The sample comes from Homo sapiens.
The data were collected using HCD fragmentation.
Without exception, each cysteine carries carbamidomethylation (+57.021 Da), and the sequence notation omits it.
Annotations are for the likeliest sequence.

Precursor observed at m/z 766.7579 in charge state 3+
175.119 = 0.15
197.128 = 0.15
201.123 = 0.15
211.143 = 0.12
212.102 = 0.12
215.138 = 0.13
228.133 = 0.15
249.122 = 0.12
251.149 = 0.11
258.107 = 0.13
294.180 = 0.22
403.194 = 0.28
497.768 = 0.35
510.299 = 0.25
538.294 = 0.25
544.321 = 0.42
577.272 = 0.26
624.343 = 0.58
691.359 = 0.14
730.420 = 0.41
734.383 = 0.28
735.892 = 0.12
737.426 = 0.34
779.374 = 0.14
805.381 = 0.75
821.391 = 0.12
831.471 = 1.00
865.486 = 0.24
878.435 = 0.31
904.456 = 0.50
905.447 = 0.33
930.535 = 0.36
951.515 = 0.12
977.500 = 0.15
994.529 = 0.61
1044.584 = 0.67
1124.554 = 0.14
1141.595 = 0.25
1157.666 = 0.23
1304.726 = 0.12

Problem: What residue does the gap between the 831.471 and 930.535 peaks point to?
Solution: The observed gap, 99.064, agrees with the residue mass of valine (V), 99.068.

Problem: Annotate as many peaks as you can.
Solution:
294.180  y2+ +FK
544.321  y4+ +HL
730.420  y6+ +SV
831.471  y7+ +T
930.535  y8+ +V
1044.584  y9+ +N
1157.666  y10+ +L
1304.726  y11+ +F
197.128  b2+ +VP
624.343  b6+
737.426  b7+ +L
865.486  b8+ +Q
994.529  b9+ +E
497.768  b9++
1141.595  b10+ +F
977.500  b9-NH3+
201.123  VT internal
228.133  LN internal
251.149  HL internal
258.107  QE internal

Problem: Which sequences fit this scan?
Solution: VPRGVN[+0.9840]LQEFLNVTSVHLFK
Certainty: confident, 99%
Lower-ranked matches: none in contention

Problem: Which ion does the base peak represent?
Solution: Peak at m/z 831.471, assigned y7+: the last 7 residues (TSVHLFK), charge 1+.

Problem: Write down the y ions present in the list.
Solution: y2, y4, y6, y7, y8, y9, y10 and y11.

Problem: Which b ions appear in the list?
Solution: b2, b6, b7, b8, b9 and b10.